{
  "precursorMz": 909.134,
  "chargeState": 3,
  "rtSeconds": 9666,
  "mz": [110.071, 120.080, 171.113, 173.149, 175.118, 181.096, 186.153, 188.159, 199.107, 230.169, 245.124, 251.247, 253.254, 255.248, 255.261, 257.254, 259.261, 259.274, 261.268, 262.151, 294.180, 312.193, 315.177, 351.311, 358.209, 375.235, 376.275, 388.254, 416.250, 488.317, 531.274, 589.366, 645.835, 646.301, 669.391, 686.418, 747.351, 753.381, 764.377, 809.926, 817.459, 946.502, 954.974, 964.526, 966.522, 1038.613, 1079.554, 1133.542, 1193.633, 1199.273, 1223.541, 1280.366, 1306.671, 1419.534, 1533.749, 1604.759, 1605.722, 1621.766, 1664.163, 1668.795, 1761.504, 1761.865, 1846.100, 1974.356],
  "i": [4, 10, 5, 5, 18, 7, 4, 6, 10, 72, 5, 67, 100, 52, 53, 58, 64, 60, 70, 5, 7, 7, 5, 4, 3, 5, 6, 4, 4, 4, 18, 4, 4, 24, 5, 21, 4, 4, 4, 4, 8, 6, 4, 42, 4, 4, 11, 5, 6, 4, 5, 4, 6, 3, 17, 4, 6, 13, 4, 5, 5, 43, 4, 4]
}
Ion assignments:
230.169 cleaved tag
1761.865 b11+
964.526 y8+
646.301 b3+
686.418 y6+
531.274 b2+
175.118 y1+
1533.749 b9+
1621.766 y14+
1079.554 y9+
120.080 imm(F)
817.459 y7+
312.193 PTI internal
294.180 PTI-H2O internal
1306.671 y11+
946.502 y8-H2O+
262.151 y2+
245.124 y2-NH3+
375.235 y3+
669.391 y6-NH3+
416.250 b1+
388.254 a1+
1604.759 y14-NH3+
747.351 b4+
488.317 y4+
954.974 b12++
589.366 y5+
645.835 b7++
358.209 y3-NH3+
Peptide matches:
1. [+229.1629]-WDDTK[+229.1629]GEENIDFMPTILSR, almost certain
PTMs: a TMT 6/10/11-plex tag on the N-terminus and a TMT 6/10/11-plex tag on K5
Cleavages seen: 17 of 18
Stretches of unproven order: G6-E7

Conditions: In terms of species, the sample is from Mytilus galloprovincialis. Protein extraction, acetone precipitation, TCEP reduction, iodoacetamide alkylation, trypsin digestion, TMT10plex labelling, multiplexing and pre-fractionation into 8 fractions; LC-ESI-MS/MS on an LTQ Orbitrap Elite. Conditions of this sample: material: oocytes; multiplexed conditions: seawater control, DMSO 1.5 M, ethylene glycol 1.5 M, each cryoprotectant with flash freezing or monitored slow freezing; fraction: 5. Cleavage enzyme: trypsin. Recorded on LTQ Orbitrap Elite.